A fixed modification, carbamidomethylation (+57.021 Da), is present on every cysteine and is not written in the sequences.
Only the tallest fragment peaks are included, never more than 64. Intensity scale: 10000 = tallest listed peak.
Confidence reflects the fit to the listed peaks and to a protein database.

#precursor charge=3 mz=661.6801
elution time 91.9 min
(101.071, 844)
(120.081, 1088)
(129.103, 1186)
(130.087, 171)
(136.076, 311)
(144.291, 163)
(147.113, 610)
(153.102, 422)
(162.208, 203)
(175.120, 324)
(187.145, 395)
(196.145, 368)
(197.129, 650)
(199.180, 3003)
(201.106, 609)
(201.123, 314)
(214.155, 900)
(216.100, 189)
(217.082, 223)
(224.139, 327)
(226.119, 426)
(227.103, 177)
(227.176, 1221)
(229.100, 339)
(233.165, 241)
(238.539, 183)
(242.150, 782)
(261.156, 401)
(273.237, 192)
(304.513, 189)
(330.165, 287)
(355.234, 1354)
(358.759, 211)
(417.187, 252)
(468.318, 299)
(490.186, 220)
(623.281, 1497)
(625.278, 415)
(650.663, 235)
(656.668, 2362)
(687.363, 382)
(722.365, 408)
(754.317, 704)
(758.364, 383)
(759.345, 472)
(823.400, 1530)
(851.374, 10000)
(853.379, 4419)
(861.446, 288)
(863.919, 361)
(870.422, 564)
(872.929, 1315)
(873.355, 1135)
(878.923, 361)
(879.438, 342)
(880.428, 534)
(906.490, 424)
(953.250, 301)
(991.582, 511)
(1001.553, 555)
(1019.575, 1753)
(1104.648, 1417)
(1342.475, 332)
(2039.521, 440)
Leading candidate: ILQLLTDLSIPMTCTNK, carrying a sodium ion in place of a proton (+21.982 Da) at an undetermined site
Probability: 0.90
Identified fragments:
(101.071, 844) Imm-Q
(120.081, 1088) ?
(129.103, 1186) y1-18
(130.087, 171) y1-17
(136.076, 311) ?
(144.291, 163) ?
(147.113, 610) y1
(153.102, 422) ?
(162.208, 203) ?
(175.120, 324) ?
(187.145, 395) ?
(196.145, 368) ?
(197.129, 650) ?
(199.180, 3003) a2
(201.106, 609) PM-28 internal
(201.123, 314) LS internal
(214.155, 900) LQ-28 internal
(216.100, 189) TN internal
(217.082, 223) ?
(224.139, 327) ?
(226.119, 426) ?
(227.103, 177) ?
(227.176, 1221) b2
(229.100, 339) PM internal
(233.165, 241) ?
(238.539, 183) ?
(242.150, 782) LQ internal
(261.156, 401) y2
(273.237, 192) ?
(304.513, 189) ?
(330.165, 287) ?
(355.234, 1354) b3
(358.759, 211) ?
(417.187, 252) y7-18(2+)
(468.318, 299) b4
(490.186, 220) ?
(623.281, 1497) y5
(625.278, 415) ?
(650.663, 235) ?
(656.668, 2362) ?
(687.363, 382) ?
(722.365, 408) ?
(754.317, 704) y6
(758.364, 383) y13(2+)
(759.345, 472) ?
(823.400, 1530) ?
(851.374, 10000) y7
(853.379, 4419) ?
(861.446, 288) ?
(863.919, 361) ?
(870.422, 564) y15-17(2+)
(872.929, 1315) ?
(873.355, 1135) ?
(878.923, 361) ?
(879.438, 342) ?
(880.428, 534) ?
(906.490, 424) ?
(953.250, 301) ?
(991.582, 511) a9
(1001.553, 555) ?
(1019.575, 1753) b9
(1104.648, 1417) ?
(1342.475, 332) ?
(2039.521, 440) ?

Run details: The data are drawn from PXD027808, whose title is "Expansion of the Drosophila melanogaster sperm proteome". Species sampled: Drosophila melanogaster. Conditions of this sample: strain: w1118; material: sperm from seminal vesicles; time: 7 days old; medium: cornmeal medium. The protease here was trypsin. Spectra from Q Exactive.